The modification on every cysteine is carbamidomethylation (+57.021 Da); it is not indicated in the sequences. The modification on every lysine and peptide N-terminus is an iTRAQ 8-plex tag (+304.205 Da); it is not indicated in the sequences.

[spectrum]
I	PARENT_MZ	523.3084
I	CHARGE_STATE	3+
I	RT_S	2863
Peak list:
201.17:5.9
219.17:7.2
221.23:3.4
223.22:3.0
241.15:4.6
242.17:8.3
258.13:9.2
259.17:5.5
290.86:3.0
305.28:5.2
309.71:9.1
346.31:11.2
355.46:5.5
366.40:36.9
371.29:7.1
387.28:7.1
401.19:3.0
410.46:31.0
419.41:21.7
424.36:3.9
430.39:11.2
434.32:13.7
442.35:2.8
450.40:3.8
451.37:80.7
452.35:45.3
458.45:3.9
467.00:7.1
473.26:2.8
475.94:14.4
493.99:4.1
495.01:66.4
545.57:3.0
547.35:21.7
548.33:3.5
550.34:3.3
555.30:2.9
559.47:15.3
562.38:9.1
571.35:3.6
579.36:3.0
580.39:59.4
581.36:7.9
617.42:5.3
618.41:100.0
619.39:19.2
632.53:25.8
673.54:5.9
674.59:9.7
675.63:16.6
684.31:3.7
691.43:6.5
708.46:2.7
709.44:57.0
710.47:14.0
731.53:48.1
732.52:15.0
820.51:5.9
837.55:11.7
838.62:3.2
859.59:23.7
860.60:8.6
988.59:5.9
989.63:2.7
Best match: ELALQEEK (50%); alternatively EIALQEEK (50%)
Neutral mass: 1566.903 Da
Peak identities under the best match: 290.86 [y2(2+)], 309.71 [b3(2+)], 366.40 [b4(2+)], 410.46 [y4-H2O(2+)], 419.41 [y4(2+)], 430.39 [b5(2+)], 434.32 [b1], 451.37 [y1], 475.94 [y5(2+)], 495.01 [b6(2+)], 547.35 [b2], 548.33 [b2+i], 550.34 [b7-H2O(2+)], 559.47 [b7(2+)], 562.38 [y2-H2O], 580.39 [y2], 581.36 [y2+i], 618.41 [b3], 619.39 [b3+i], 691.43 [y3-H2O], 709.44 [y3], 710.47 [y3+i], 731.53 [b4], 732.52 [b4+i], 820.51 [y4-NH3], 837.55 [y4], 838.62 [y4+i], 859.59 [b5], 860.60 [b5+i], 988.59 [b6], 989.63 [b6+i]

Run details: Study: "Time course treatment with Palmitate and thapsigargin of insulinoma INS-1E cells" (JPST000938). This one is from Rattus rattus. Sample conditions: material: INS-1E insulinoma cells; strain: INS-1E. Proteolysis was carried out with trypsin. Peptides were fragmented with CID and the spectra were recorded on LTQ Orbitrap Velos. MS2 resolution: low (0.5 m/z tolerance).